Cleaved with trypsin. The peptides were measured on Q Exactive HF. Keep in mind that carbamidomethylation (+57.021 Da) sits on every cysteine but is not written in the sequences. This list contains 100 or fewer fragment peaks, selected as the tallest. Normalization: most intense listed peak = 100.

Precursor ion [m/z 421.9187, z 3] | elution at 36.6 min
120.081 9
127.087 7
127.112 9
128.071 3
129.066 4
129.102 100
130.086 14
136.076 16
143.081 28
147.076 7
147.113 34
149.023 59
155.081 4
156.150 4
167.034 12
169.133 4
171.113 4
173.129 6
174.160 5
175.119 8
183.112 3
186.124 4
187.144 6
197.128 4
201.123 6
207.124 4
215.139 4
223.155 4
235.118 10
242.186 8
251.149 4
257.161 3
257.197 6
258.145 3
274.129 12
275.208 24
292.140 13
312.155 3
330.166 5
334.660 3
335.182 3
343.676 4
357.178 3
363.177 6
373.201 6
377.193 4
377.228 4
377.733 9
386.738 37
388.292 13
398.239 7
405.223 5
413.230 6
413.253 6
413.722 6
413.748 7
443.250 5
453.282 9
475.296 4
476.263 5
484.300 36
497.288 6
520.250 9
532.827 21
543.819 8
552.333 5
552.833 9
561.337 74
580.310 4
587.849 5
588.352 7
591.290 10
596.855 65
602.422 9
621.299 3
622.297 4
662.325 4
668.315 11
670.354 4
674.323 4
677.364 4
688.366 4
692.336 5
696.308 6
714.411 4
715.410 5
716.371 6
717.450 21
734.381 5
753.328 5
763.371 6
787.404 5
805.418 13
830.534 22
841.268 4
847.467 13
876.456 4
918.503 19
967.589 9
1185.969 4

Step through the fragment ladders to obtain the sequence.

With m/z 421.9187 and charge 3+, the precursor has a neutral mass of 1262.734 Da.

From the C-terminus, the y series, with water plus one proton (19.018) as its origin:
y1 147.113: +128.095 = K
y2 275.208: +128.095 = K
y3 388.292: +113.084 = L/I
y5 602.422: +214.130 = perhaps L/I + T (order unknown)
y6 717.450: +115.028 = D
y7 830.534: +113.084 = L/I
y8 967.589: +137.055 = H
What is left from the last y ion to MH+: 296.15 = a stretch of undetermined residues

Stepping through the b ions from the N-terminus, beginning from a proton (1.007):
b2 143.081: +142.074 = a mass that would fit A + A
b? 662.325: +519.244 = a stretch of undetermined residues
b? 763.371: +101.046 = T
b? 876.456: +113.085 = L/I
The last b ion falls 369.27 short of MH+ minus water, which corresponds to a stretch of undetermined residues

Given the precursor mass, the b ion at 143.081 and the y ion at 967.589 break bonds that are 154.08 apart: perhaps G + P (order unknown)

That gives <gap 142.074><gap 154.08>HLDTLLKK; these steps do not settle the rest. L stands for leucine or isoleucine, which have the same mass.

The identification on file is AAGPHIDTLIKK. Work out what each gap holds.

The gap of 142.074 is AA, calculated 142.074.
The gap of 154.08 is GP, calculated 154.074.
Peptide mass: 1262.735 Da (calculated).

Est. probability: 99%
Ions assigned:
147.113	y1
275.208	y2
388.292	y3
602.422	y5
717.450	y6
830.534	y7
967.589	y8
484.300	y8^2
532.827	y9^2
561.337	y10^2
596.855	y11^2
398.239	y11^3
143.081	b2
662.325	b7
763.371	b8
876.456	b9
129.102	y1-H2O
130.086	y1-NH3
257.197	y2-H2O
475.296	y8-H2O^2
552.333	y10-H2O^2
587.849	y11-H2O^2
292.140	internal-GPH
312.155	internal-IDT-H2O
330.166	internal-IDT
363.177	internal-AGPH
405.223	internal-GPHI
443.250	internal-IDTL
677.364	internal-PHIDTL
588.352	y11-H2O^2 M+1